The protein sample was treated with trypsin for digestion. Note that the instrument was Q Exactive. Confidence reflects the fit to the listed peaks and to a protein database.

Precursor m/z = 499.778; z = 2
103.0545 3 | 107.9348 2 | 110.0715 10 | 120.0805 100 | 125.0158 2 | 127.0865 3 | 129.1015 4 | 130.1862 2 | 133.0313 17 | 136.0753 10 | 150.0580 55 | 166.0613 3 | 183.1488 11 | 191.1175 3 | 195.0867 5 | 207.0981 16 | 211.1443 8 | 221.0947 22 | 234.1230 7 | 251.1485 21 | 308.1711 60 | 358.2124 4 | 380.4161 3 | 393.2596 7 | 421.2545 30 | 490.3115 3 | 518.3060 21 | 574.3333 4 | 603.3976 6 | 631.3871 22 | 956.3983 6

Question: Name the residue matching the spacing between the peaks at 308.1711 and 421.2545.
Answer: A gap of 113.0834 fits leucine or isoleucine (L/I), residue mass 113.0841.

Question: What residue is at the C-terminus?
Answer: M, methionine.

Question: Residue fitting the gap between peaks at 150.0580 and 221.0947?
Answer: Gap: 71.0367 | Match: alanine (A) | Residue mass: 71.0371

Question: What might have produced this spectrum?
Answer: IHGIPIFAM
Confidence: 99%

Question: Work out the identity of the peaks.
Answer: 110.0715 -> immonium H; 120.0805 -> immonium F; 150.0580 -> y1; 183.1488 -> internal-IP-CO; 195.0867 -> internal-HG; 211.1443 -> internal-IP; 221.0947 -> y2; 251.1485 -> b2; 308.1711 -> b3; 358.2124 -> internal-PIF; 393.2596 -> a4; 421.2545 -> b4; 490.3115 -> a5; 518.3060 -> b5; 603.3976 -> a6; 631.3871 -> b6

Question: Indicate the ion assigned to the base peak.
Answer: m/z 120.0805 is due to immonium F, that is, the immonium ion of phenylalanine.

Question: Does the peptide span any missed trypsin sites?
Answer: None.

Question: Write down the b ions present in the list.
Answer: b2, b3, b4, b5 and b6.